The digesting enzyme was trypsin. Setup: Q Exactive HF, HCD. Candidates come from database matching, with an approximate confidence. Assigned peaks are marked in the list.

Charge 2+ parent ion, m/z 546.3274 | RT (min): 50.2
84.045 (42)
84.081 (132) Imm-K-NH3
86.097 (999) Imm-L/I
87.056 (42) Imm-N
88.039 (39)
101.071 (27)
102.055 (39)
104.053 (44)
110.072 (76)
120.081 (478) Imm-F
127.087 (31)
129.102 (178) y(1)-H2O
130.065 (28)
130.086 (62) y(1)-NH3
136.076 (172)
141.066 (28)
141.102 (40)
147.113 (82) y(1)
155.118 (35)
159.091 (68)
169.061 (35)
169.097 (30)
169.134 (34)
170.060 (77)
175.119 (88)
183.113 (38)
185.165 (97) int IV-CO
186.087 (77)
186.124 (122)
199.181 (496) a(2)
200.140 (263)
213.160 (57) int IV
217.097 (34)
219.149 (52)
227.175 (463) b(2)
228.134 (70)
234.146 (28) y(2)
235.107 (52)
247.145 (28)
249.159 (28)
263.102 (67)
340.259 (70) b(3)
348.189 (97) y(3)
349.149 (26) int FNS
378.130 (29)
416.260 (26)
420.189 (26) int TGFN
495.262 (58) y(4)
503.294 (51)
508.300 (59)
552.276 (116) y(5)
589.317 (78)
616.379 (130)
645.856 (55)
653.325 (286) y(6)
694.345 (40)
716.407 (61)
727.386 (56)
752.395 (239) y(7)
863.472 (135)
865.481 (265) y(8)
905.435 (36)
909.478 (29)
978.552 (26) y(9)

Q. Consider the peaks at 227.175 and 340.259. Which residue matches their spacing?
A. The gap amounts to 113.084; the matching residue is leucine or isoleucine (L/I) at residue mass 113.084.

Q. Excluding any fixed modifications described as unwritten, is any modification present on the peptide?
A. Negative.

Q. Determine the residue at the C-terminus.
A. That is lysine (K).

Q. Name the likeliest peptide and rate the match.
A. ILIVTGFNSK
Reliability: very strong, 99%

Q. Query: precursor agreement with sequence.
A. theoretical_mz=546.3266; error=+1.5 ppm.

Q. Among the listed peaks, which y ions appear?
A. y1, y2, y3, y4, y5, y6, y7, y8 and y9.